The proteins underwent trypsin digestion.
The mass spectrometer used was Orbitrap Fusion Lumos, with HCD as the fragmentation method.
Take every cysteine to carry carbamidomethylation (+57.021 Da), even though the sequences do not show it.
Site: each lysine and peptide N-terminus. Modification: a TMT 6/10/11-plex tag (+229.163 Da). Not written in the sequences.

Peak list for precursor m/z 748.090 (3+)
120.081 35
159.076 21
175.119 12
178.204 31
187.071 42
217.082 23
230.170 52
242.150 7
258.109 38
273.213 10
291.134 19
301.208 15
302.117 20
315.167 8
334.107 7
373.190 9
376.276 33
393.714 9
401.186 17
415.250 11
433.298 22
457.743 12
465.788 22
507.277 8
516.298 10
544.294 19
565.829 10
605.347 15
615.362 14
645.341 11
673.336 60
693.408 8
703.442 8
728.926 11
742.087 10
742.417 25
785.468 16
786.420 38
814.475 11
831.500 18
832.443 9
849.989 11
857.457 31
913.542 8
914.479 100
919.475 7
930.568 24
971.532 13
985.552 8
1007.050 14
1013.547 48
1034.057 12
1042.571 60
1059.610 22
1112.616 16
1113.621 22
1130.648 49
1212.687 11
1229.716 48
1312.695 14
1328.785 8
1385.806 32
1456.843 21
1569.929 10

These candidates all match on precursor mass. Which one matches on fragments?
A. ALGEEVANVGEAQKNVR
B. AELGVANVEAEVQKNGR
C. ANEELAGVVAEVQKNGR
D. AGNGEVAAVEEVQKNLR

ANEELAGVVAEVQKNGR, choice C. Counting the matched b and y ions gives 9 for A, 12 for B, 29 for C and 3 for D.

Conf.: secure, 99%
Marked peaks:
| m/z | ion |
|---|---|
| 175.119 | y1 |
| 230.170 | whole tag |
| 242.150 | internal LAG |
| 273.213 | a1 |
| 301.208 | b1 |
| 415.250 | b2 |
| 465.788 | y6²⁺ |
| 516.298 | a3 |
| 544.294 | b3 |
| 565.829 | y8²⁺ |
| 615.362 | y9²⁺ |
| 645.341 | a4 |
| 673.336 | b4 |
| 693.408 | y11²⁺ |
| 703.442 | y4 |
| 728.926 | y12²⁺ |
| 742.087 | p-H2O³⁺ |
| 742.417 | p-NH3³⁺ |
| 785.468 | y13²⁺ |
| 786.420 | b5 |
| 814.475 | y5-NH3 |
| 831.500 | y5 |
| 849.989 | y14²⁺ |
| 857.457 | b6 |
| 913.542 | y6-NH3 |
| 914.479 | b7 |
| 930.568 | y6 |
| 971.532 | y16²⁺ |
| 985.552 | a8 |
| 1013.547 | b8 |
| 1059.610 | y7 |
| 1112.616 | b9 |
| 1113.621 | y8-NH3 |
| 1130.648 | y8 |
| 1212.687 | y9-NH3 |
| 1229.716 | y9 |
| 1312.695 | b11 |
| 1328.785 | y10 |
| 1385.806 | y11 |
| 1456.843 | y12 |
| 1569.929 | y13 |